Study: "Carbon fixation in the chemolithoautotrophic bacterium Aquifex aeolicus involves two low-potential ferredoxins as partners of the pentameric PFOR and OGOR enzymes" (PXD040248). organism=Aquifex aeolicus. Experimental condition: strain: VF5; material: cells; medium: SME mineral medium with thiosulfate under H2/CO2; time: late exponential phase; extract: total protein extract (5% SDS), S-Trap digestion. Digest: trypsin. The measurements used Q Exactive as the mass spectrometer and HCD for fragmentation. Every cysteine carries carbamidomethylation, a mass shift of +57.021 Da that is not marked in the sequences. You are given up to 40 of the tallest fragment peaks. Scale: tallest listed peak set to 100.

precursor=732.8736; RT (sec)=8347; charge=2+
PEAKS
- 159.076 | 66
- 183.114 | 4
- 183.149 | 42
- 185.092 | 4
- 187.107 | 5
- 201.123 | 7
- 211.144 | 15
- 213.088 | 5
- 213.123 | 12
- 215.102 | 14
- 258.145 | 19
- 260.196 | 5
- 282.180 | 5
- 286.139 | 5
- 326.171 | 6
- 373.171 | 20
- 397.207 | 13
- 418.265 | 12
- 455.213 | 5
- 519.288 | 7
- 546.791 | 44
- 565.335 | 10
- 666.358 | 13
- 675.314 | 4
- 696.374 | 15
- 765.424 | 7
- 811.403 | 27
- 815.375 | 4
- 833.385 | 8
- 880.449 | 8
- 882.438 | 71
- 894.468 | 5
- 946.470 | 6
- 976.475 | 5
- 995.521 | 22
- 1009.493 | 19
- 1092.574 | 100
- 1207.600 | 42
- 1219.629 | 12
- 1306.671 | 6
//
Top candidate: SAVDPIADMFSAIK, probability 0.99
Molecular formula: C65H105N15O21S; Calculated mass: 1463.7330 Da; Precursor mass error: -0.3 ppm; Bonds covered: 10 of 13; Organism: Aquifex aeolicus; Observed mass: 1463.733 Da
Fragment assignments: {"260.20": "y2", "418.27": "y4", "565.34": "y5", "696.37": "y6", "811.40": "y7", "882.44": "y8", "995.52": "y9", "1092.57": "y10", "546.79": "y10++", "1207.60": "y11", "1306.67": "y12", "159.08": "b2", "258.15": "b3", "373.17": "b4", "183.15": "internal PI-CO", "185.09": "internal DP-CO", "187.11": "internal VD-CO", "211.14": "internal PI", "213.09": "internal DP", "215.10": "internal VD", "282.18": "internal PIA", "286.14": "internal AVD", "326.17": "internal DPI", "397.21": "internal DPIA", "675.31": "internal PIADMF"}